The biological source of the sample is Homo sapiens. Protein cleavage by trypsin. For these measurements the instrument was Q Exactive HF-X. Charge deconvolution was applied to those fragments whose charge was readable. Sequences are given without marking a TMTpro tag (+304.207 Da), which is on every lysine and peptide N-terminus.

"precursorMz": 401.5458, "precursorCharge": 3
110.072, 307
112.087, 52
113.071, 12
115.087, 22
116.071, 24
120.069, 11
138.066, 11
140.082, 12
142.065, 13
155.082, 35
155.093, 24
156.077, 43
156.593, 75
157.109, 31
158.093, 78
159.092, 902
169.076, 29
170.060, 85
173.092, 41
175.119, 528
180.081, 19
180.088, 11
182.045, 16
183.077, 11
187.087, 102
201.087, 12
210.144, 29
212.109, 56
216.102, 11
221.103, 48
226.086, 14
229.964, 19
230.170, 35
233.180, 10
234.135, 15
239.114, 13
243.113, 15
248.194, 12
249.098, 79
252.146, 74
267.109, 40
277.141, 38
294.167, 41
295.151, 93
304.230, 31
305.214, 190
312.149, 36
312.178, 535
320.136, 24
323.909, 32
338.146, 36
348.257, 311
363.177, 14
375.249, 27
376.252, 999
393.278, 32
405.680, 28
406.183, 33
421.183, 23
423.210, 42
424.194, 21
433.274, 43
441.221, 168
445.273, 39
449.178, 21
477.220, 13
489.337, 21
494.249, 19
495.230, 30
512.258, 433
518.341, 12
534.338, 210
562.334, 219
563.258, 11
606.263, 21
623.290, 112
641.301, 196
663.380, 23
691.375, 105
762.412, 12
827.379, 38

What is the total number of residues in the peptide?
7 residues long.

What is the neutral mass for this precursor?
It comes to 1201.616 Da, via (m/z − 1.00728) × 3.

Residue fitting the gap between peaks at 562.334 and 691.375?
Gap: 129.041 | Match: glutamate (E) | Residue mass: 129.043

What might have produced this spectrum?
AWEAEHR
Est. probability: 99%
Also possible: n/a

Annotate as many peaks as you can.
b1+ (376.252) | immonium W (159.092) | y2+ (312.178) | y1+ (175.119) | y4+ (512.258) | a1+ (348.257) | immonium H (110.072) | b2+ (562.334) | a2+ (534.338) | y5+ (641.301) | intact tag (305.214) | y3+ (441.221) | y5-H2O+ (623.290) | b3+ (691.375) | y2-NH3+ (295.151) | int. EH-H2O (249.098) | y1-NH3+ (158.093) | y2++ (156.593) | y3-H2O++ (212.109) | immonium R-NH3 (112.087) | y3-H2O+ (423.210) | int. EA-CO (173.092) | y2-H2O+ (294.167) | int. EH (267.109) | y6+ (827.379) | y5-H2O++ (312.149) | int. AEH (338.146) | y1-H2O+ (157.109) | y4-NH3+ (495.230) | y6-NH3++ (405.680) | int. AEH-H2O (320.136) | a3+ (663.380) | y3-NH3+ (424.194) | y4-H2O+ (494.249) | int. EH-CO (239.114) | int. EA (201.087) | b4+ (762.412) | int. EA-H2O (183.077)

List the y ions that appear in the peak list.
y1, y2, y3, y4, y5 and y6.

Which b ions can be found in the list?
b1, b2, b3 and b4.

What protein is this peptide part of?
Perilipin-5 (PLIN5, Q00G26), residues 418 to 424.